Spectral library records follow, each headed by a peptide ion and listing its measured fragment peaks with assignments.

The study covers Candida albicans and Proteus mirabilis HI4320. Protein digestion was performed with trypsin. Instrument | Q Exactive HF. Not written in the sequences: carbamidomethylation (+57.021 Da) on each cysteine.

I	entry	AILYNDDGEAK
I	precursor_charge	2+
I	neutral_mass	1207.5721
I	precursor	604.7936
| mass/charge | relative abundance [%] | label |
| ---: | ---: | ---: |
| 1024.452 | 9 | y(9) |
| 1005.482 | 7 |  |
| 954.447 | 7 |  |
| 924.520 | 6 |  |
| 911.369 | 23 | y(8) |
| 847.400 | 13 |  |
| 825.461 | 24 |  |
| 807.380 | 6 |  |
| 749.322 | 6 |  |
| 748.308 | 23 | y(7) |
| 736.344 | 7 |  |
| 734.321 | 27 |  |
| 712.369 | 11 |  |
| 695.349 | 13 |  |
| 694.358 | 6 |  |
| 634.263 | 7 | y(6) |
| 619.291 | 10 |  |
| 607.302 | 5 |  |
| 588.283 | 19 |  |
| 586.288 | 6 |  |
| 584.315 | 14 |  |
| 519.240 | 12 | y(5) |
| 504.265 | 13 |  |
| 490.281 | 96 |  |
| 483.263 | 9 |  |
| 459.175 | 7 |  |
| 452.285 | 6 |  |
| 438.207 | 6 |  |
| 417.124 | 5 | internal DDGE |
| 405.204 | 10 |  |
| 404.214 | 23 | y(4) |
| 402.218 | 20 |  |
| 395.206 | 6 |  |
| 387.193 | 16 | y(4)-NH3 |
| 384.223 | 9 |  |
| 369.139 | 12 |  |
| 356.230 | 12 |  |
| 343.142 | 6 |  |
| 339.202 | 5 |  |
| 329.182 | 8 | y(3)-H2O |
| 306.158 | 7 |  |
| 302.796 | 5 |  |
| 302.134 | 6 |  |
| 302.097 | 9 | internal DGE |
| 300.155 | 45 |  |
| 298.212 | 6 | b(3) |
| 290.117 | 10 |  |
| 289.133 | 46 |  |
| 285.155 | 44 |  |
| 284.171 | 26 |  |
| 276.155 | 13 |  |
| 272.162 | 11 |  |
| 272.106 | 16 |  |
| 266.159 | 14 |  |
| 258.146 | 15 |  |
| 249.160 | 20 |  |
| 245.131 | 7 |  |
| 242.151 | 6 |  |
| 241.082 | 8 |  |
| 240.134 | 11 |  |
| 235.119 | 10 |  |
| 231.061 | 5 |  |
| 230.113 | 6 |  |
| 230.077 | 5 |  |
| 218.150 | 28 | y(2) |
| 217.136 | 9 |  |
| 214.119 | 9 |  |
| 213.087 | 5 |  |
| 212.103 | 10 |  |
| 203.085 | 16 |  |
| 200.140 | 6 | y(2)-H2O |
| 199.181 | 5 |  |
| 195.076 | 5 |  |
| 187.072 | 25 |  |
| 186.123 | 28 |  |
| 185.129 | 51 | b(2) |
| 175.119 | 85 |  |
| 175.091 | 41 |  |
| 174.070 | 10 |  |
| 171.113 | 28 |  |
| 169.134 | 7 |  |
| 169.097 | 6 |  |
| 159.076 | 14 |  |
| 158.092 | 19 |  |
| 157.134 | 100 | a(2) |
| 157.096 | 6 |  |
| 156.076 | 9 |  |
| 152.057 | 12 |  |
| 147.113 | 36 | y(1) |
| 143.118 | 45 |  |
| 141.102 | 5 |  |
| 141.066 | 5 |  |
| 136.076 | 48 | immonium Y |
| 136.063 | 5 |  |
| 131.081 | 6 |  |
| 130.087 | 22 | y(1)-NH3 |
| 130.069 | 26 |  |
| 129.103 | 47 | y(1)-H2O |
| 127.086 | 6 |  |
| 120.081 | 29 |  |
END
Match confidence: very high, 99%

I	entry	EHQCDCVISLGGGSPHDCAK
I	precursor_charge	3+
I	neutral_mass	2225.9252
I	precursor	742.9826
| mass/charge | relative abundance [%] | label |
| ---: | ---: | ---: |
| 1185.535 | 31 | y(12) |
| 1167.518 | 6 | y(12)-H2O |
| 1112.444 | 10 |  |
| 1111.418 | 18 | b(9)-H2O |
| 1098.499 | 19 | y(11) |
| 1093.425 | 6 |  |
| 1042.417 | 10 | b(8) |
| 985.413 | 100 | y(10) |
| 969.423 | 5 |  |
| 968.403 | 8 | y(10)-NH3 |
| 967.417 | 13 | y(10)-H2O |
| 929.322 | 60 | b(7) |
| 928.392 | 28 | y(9) |
| 918.468 | 5 |  |
| 911.304 | 13 | b(7)-H2O |
| 901.335 | 14 |  |
| 883.317 | 7 |  |
| 871.371 | 15 | y(8) |
| 839.313 | 18 |  |
| 838.314 | 16 |  |
| 831.456 | 8 |  |
| 830.253 | 62 | b(6) |
| 820.309 | 12 |  |
| 814.363 | 8 |  |
| 812.242 | 23 | b(6)-H2O |
| 802.273 | 7 |  |
| 800.289 | 5 |  |
| 784.256 | 8 |  |
| 768.276 | 11 |  |
| 739.245 | 33 |  |
| 727.319 | 96 | y(6) |
| 721.230 | 17 |  |
| 718.371 | 18 |  |
| 709.311 | 12 | y(6)-H2O |
| 687.254 | 9 |  |
| 671.236 | 9 |  |
| 670.224 | 22 | b(5) |
| 669.243 | 6 |  |
| 652.211 | 27 | b(5)-H2O |
| 630.269 | 28 | y(5) |
| 608.244 | 22 |  |
| 599.230 | 5 |  |
| 581.213 | 10 | internal PHDCA |
| 572.209 | 5 |  |
| 564.152 | 6 | internal QCDC |
| 555.190 | 13 | b(4) |
| 537.188 | 8 | b(4)-H2O |
| 510.183 | 7 |  |
| 509.190 | 5 |  |
| 495.209 | 5 |  |
| 493.210 | 45 | y(4) |
| 475.206 | 6 |  |
| 465.222 | 5 |  |
| 436.193 | 6 | y(8)^2 |
| 436.098 | 5 | internal CDC |
| 427.253 | 20 |  |
| 415.634 | 6 | b(6)^2 |
| 404.125 | 11 | internal QCD |
| 399.262 | 9 |  |
| 395.165 | 27 | b(3) |
| 379.181 | 5 |  |
| 378.183 | 26 | y(3) |
| 377.155 | 15 | b(3)-H2O |
| 366.178 | 7 |  |
| 364.163 | 14 | y(6)^2 |
| 350.146 | 19 | internal PHD |
| 345.087 | 5 |  |
| 328.187 | 15 |  |
| 317.220 | 9 |  |
| 302.839 | 6 |  |
| 302.798 | 9 |  |
| 298.213 | 5 |  |
| 289.097 | 5 | internal QC |
| 288.204 | 8 |  |
| 282.182 | 6 |  |
| 276.065 | 9 | internal CD |
| 267.108 | 47 | b(2) |
| 266.124 | 6 | internal HQ |
| 253.094 | 8 | internal HD |
| 249.098 | 32 | b(2)-H2O |
| 235.118 | 19 | internal PH |
| 232.111 | 5 |  |
| 221.104 | 11 |  |
| 218.150 | 10 | y(2) |
| 213.161 | 5 | internal VI |
| 207.124 | 8 | internal PH-CO |
| 204.135 | 6 |  |
| 201.123 | 25 | y(2)-NH3 |
| 200.138 | 5 | y(2)-H2O |
| 185.165 | 8 | internal VI-CO |
| 183.113 | 12 |  |
| 176.082 | 5 |  |
| 175.119 | 9 |  |
| 173.128 | 45 |  |
| 171.113 | 5 | internal LG |
| 166.062 | 6 |  |
| 147.113 | 15 | y(1) |
| 133.043 | 15 | immonium C(cam) |
| 130.086 | 12 | y(1)-NH3 |
| 129.102 | 16 | y(1)-H2O |
END
Match confidence: very high, 99%

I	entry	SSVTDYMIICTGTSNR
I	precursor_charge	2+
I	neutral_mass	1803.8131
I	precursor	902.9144
| mass/charge | relative abundance [%] | label |
| ---: | ---: | ---: |
| 1152.546 | 52 | y(10) |
| 1128.485 | 19 |  |
| 1021.507 | 41 | y(9) |
| 908.422 | 100 | y(8) |
| 860.466 | 23 |  |
| 795.334 | 77 | y(7) |
| 635.313 | 33 | y(6) |
| 575.320 | 21 |  |
| 534.258 | 19 | y(5) |
| 489.679 | 17 |  |
| 458.799 | 17 |  |
| 380.144 | 29 | internal TDY |
| 359.167 | 22 | y(3)-NH3 |
| 295.107 | 19 | internal YM |
| 256.131 | 25 | b(3)-H2O |
| 243.099 | 16 |  |
| 235.143 | 18 |  |
| 218.658 | 25 |  |
| 215.140 | 19 |  |
| 201.123 | 15 | internal VT |
| 199.108 | 24 |  |
| 197.130 | 17 |  |
| 175.119 | 31 | y(1) |
| 175.071 | 18 | b(2) |
| 169.134 | 18 |  |
| 147.077 | 19 | a(2) |
| 136.076 | 58 | immonium Y |
| 129.103 | 27 |  |
| 129.077 | 15 |  |
| 120.081 | 29 |  |
END
Match confidence: very high, 99%

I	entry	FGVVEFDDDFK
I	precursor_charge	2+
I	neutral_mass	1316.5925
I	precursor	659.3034
| mass/charge | relative abundance [%] | label |
| ---: | ---: | ---: |
| 1014.451 | 7 | y(8) |
| 915.364 | 12 | y(7) |
| 897.357 | 6 | y(7)-H2O |
| 786.324 | 11 | y(6) |
| 639.262 | 9 | y(5) |
| 536.490 | 6 |  |
| 524.231 | 6 | y(4) |
| 493.156 | 11 | internal FDDD |
| 409.207 | 12 | y(3) |
| 346.088 | 7 | internal DDD |
| 310.175 | 7 |  |
| 304.164 | 13 | b(3) |
| 294.180 | 32 | y(2) |
| 263.103 | 7 | internal FD |
| 259.107 | 8 |  |
| 243.132 | 8 |  |
| 231.113 | 5 |  |
| 231.061 | 6 | internal DD |
| 229.118 | 13 | internal VE |
| 218.308 | 6 |  |
| 215.138 | 17 |  |
| 214.117 | 6 |  |
| 205.096 | 42 | b(2) |
| 201.123 | 13 | internal VE-CO |
| 197.128 | 15 |  |
| 187.956 | 5 |  |
| 183.148 | 10 |  |
| 177.101 | 12 | a(2) |
| 175.118 | 17 |  |
| 171.148 | 14 |  |
| 171.112 | 5 |  |
| 169.095 | 5 |  |
| 159.091 | 9 |  |
| 157.133 | 6 |  |
| 147.112 | 23 | y(1) |
| 136.075 | 24 |  |
| 136.063 | 5 |  |
| 132.080 | 5 |  |
| 130.086 | 11 | y(1)-NH3 |
| 130.065 | 5 |  |
| 129.102 | 26 | y(1)-H2O |
| 120.081 | 100 | immonium F |
END
Match confidence: very high, 99%

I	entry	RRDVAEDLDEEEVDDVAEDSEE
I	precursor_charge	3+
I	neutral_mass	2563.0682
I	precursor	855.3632
| mass/charge | relative abundance [%] | label |
| ---: | ---: | ---: |
| 1135.990 | 7 | b(20)-NH3^2 |
| 1135.476 | 4 | b(20)-H2O^2 |
| 1100.972 | 14 | b(19)^2 |
| 1092.458 | 4 | b(19)-NH3^2 |
| 1070.523 | 18 | b(9) |
| 1053.495 | 11 | b(9)-NH3 |
| 1043.452 | 8 | b(18)^2 |
| 1029.460 | 3 |  |
| 978.943 | 13 | b(17)^2 |
| 943.421 | 15 | b(16)^2 |
| 893.887 | 100 | b(15)^2 |
| 885.370 | 11 | b(15)-NH3^2 |
| 884.883 | 8 | b(15)-H2O^2 |
| 842.407 | 26 | b(7) |
| 836.374 | 27 | b(14)^2 |
| 827.865 | 4 | b(14)-NH3^2 |
| 827.374 | 3 | b(14)-H2O^2 |
| 825.387 | 15 | b(7)-NH3 |
| 824.393 | 4 | b(7)-H2O |
| 778.861 | 8 | b(13)^2 |
| 744.403 | 4 |  |
| 729.325 | 37 | b(12)^2 |
| 728.374 | 5 |  |
| 727.387 | 10 | b(6) |
| 720.812 | 4 | b(12)-NH3^2 |
| 717.250 | 6 |  |
| 715.328 | 9 |  |
| 710.355 | 5 | b(6)-NH3 |
| 664.806 | 17 | b(11)^2 |
| 602.230 | 5 |  |
| 600.286 | 13 | b(10)^2 |
| 598.340 | 3 | b(5) |
| 581.314 | 4 | b(5)-NH3 |
| 535.763 | 37 | b(9)^2 |
| 530.212 | 4 |  |
| 514.174 | 3 |  |
| 510.276 | 4 | b(4)-NH3 |
| 503.160 | 4 | internal DEEE |
| 469.189 | 4 |  |
| 461.152 | 6 | y(4)-H2O |
| 459.171 | 4 | internal EVDD |
| 455.178 | 3 |  |
| 443.140 | 7 |  |
| 428.236 | 10 | b(3) |
| 425.128 | 5 |  |
| 421.708 | 23 | b(7)^2 |
| 411.208 | 4 | b(3)-NH3 |
| 403.144 | 4 | internal AEDS |
| 401.164 | 4 | internal DDVA |
| 397.133 | 3 |  |
| 388.133 | 4 | internal EEE |
| 385.135 | 4 |  |
| 374.119 | 5 | internal DEE |
| 364.195 | 4 | b(6)^2 |
| 364.133 | 5 | y(3) |
| 346.125 | 7 | y(3)-H2O |
| 344.145 | 3 | internal DLD |
| 332.107 | 9 | internal EDS |
| 331.220 | 5 |  |
| 330.235 | 5 |  |
| 330.129 | 18 | internal VDD |
| 328.112 | 5 |  |
| 316.114 | 15 | internal AED |
| 314.097 | 26 | internal EDS-H2O |
| 313.208 | 10 | b(2) |
| 299.087 | 5 |  |
| 297.214 | 4 |  |
| 296.086 | 11 |  |
| 286.139 | 4 | internal DVA |
| 286.102 | 5 |  |
| 278.075 | 4 |  |
| 277.103 | 8 | y(2) |
| 268.091 | 4 |  |
| 259.092 | 61 | y(2)-H2O |
| 255.192 | 5 |  |
| 245.076 | 11 | internal ED |
| 241.081 | 34 |  |
| 231.060 | 4 | internal DD |
| 229.118 | 4 | internal DL |
| 227.065 | 15 | internal ED-H2O |
| 217.081 | 31 | internal SE |
| 215.102 | 5 | internal DV |
| 213.086 | 4 |  |
| 203.066 | 10 | internal DS |
| 201.086 | 20 | internal AE |
| 199.071 | 21 | internal SE-H2O |
| 195.075 | 4 |  |
| 189.086 | 16 | internal SE-CO |
| 187.107 | 5 | internal DV-CO |
| 185.055 | 12 | internal DS-H2O |
| 181.060 | 4 |  |
| 175.072 | 7 | internal DS-CO |
| 173.092 | 12 | internal AE-CO |
| 171.112 | 4 | internal VA |
| 171.076 | 6 |  |
| 155.082 | 4 |  |
| 153.065 | 3 |  |
| 148.060 | 52 | y(1) |
| 130.050 | 37 | y(1)-H2O |
| 126.055 | 4 |  |
END
Match confidence: very high, 99%